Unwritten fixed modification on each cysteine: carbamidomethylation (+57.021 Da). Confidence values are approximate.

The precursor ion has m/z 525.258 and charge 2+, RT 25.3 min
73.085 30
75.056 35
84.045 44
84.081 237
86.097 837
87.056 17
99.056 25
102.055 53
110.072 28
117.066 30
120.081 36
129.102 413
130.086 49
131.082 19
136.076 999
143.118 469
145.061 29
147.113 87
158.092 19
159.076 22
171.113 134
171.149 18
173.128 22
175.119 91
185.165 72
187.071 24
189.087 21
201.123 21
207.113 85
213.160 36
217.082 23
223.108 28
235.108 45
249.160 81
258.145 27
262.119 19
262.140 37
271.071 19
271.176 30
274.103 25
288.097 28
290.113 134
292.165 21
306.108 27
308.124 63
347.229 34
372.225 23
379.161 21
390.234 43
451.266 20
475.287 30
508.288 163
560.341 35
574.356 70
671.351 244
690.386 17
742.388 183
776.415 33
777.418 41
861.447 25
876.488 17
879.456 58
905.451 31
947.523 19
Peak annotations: 175.119 y1, 451.266 y3, 508.288 y4, 671.351 y5, 742.388 y6, 905.451 y7, 145.061 b2, 308.124 b3, 379.161 b4, 158.092 y1-17, 271.176 y2-17, 290.113 b3-18, 117.066 a2, 207.113 internal YA-28, 235.108 internal YA, 86.097 imm L/I, 136.076 imm Y
Candidate: GSYAYGYLR
Confidence: near certain
Formula: C49H68N12O14 | Calculated monoisotopic mass: 1048.4978 Da | Explained intensity: 53% | Bonds covered: 6 of 8 | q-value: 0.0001 | Source protein: Peptide chain release factor 2 (prfB, B5Y946) | Protein's organism: Coprothermobacter proteolyticus | Neutral mass: 1048.501 Da

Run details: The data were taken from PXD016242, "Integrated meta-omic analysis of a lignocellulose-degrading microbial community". Experimental condition: organism: SEM1b microbial consortium (Ruminiclostridium thermocellum, Coprothermobacter proteolyticus, Methanothermobacter thermautotrophicus and others); material: cells from culture; medium: spruce cellulose medium; time: 23 h. Peptides were produced with trypsin as the protease. Instrument: Q Exactive; fragmentation: HCD.